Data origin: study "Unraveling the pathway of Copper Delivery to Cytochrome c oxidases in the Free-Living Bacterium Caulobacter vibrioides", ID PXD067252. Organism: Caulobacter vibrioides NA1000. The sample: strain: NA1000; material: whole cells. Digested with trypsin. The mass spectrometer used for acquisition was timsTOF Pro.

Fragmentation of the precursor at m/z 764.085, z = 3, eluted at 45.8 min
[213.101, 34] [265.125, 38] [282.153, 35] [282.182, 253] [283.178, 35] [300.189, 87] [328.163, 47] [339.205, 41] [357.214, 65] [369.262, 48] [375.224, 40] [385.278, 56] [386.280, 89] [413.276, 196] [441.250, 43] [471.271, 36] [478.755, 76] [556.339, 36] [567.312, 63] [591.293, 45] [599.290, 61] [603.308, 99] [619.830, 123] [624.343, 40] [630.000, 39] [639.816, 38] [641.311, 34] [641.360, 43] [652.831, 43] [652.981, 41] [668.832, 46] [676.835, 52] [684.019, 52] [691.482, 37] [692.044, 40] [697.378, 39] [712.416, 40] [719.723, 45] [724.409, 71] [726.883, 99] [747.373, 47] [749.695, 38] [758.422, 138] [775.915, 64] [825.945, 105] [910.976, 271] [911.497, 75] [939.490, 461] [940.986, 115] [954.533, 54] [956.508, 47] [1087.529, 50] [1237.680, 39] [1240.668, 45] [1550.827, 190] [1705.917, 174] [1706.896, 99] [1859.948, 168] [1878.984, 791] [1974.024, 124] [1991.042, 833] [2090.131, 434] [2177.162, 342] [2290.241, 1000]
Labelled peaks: 375.224 y3 | 591.293 y5 | 954.533 y8 | 1237.680 y10 | 676.835 y11++ | 1550.827 y13 | 775.915 y13++ | 1706.896 y15 | 910.976 y16++ | 939.490 y17++ | 1991.042 y18 | 2090.131 y19 | 697.378 y19+++ | 2177.162 y20 | 300.189 b3 | 413.276 b4 | 641.360 b7 | 357.214 y3-H2O | 1859.948 y17-H2O | 1974.024 y18-NH3 | 282.182 b3-H2O | 567.312 b6-NH3 | 624.343 b7-NH3 | 385.278 a4 | 758.422 precursor-NH3+++ | 2290.241 precursor | 328.163 internal GNGV
Possible identities:
1. LSVIGNGVVVDPWHLLSEIDK (very strong)
Monoisotopic mass: 2289.2369 Da; Share of listed intensity explained: 64%; Protein: Adenylosuccinate synthetase (purA, B8H3C9); Order taken from the database: P12-W13, H14-L16, S17-E18, I19-K21